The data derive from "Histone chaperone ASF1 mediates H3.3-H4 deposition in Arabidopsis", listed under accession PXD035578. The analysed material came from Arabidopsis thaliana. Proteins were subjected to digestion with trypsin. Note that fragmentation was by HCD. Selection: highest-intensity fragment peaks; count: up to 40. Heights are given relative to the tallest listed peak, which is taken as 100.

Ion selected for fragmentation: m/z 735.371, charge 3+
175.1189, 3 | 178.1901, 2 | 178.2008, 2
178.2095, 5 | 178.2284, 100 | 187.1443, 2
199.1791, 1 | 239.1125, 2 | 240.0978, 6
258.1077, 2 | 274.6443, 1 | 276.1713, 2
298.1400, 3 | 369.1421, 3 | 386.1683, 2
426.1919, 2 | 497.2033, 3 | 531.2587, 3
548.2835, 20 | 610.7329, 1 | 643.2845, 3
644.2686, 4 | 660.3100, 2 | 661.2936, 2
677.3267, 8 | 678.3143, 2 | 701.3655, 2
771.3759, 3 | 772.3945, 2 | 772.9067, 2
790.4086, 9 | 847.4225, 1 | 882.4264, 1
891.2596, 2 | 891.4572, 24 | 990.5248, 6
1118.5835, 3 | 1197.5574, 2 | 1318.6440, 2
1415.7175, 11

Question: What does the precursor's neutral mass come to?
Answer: The value is 2203.091 Da, the product of (m/z − 1.00728) and 3.

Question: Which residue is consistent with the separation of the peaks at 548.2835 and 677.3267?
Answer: The match is glutamate (E): gap 129.0432, residue mass 129.0426.

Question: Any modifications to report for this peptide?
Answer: Modifications to report: none.

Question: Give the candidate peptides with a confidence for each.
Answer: QQEQFKPAEQVTLEPFER
Probability: 99%
Competing matches: n/a

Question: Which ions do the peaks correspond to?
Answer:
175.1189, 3 y1 | 178.1901, 2 none | 178.2008, 2 none
178.2095, 5 none | 178.2284, 100 none | 187.1443, 2 none
199.1791, 1 none | 239.1125, 2 b2-H2O | 240.0978, 6 b2-NH3
258.1077, 2 int(QE) | 274.6443, 1 y4^2+ | 276.1713, 2 int(FK)
298.1400, 3 int(PAE) | 369.1421, 3 b3-NH3 | 386.1683, 2 b3
426.1919, 2 none | 497.2033, 3 b4-NH3 | 531.2587, 3 y4-NH3
548.2835, 20 y4 | 610.7329, 1 none | 643.2845, 3 b5-H2O
644.2686, 4 b5-NH3 | 660.3100, 2 none | 661.2936, 2 b5
677.3267, 8 y5 | 678.3143, 2 none | 701.3655, 2 none
771.3759, 3 b6-H2O | 772.3945, 2 none | 772.9067, 2 none
790.4086, 9 y6 | 847.4225, 1 none | 882.4264, 1 none
891.2596, 2 none | 891.4572, 24 y7 | 990.5248, 6 y8
1118.5835, 3 y9 | 1197.5574, 2 b10-NH3 | 1318.6440, 2 none
1415.7175, 11 y12

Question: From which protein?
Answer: rRNA 2'-O-methyltransferase fibrillarin 1 (FIB1, Q9FEF8), residues 271 to 288 (shared; other genes: 4).

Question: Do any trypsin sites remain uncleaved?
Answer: Missed sites: 0.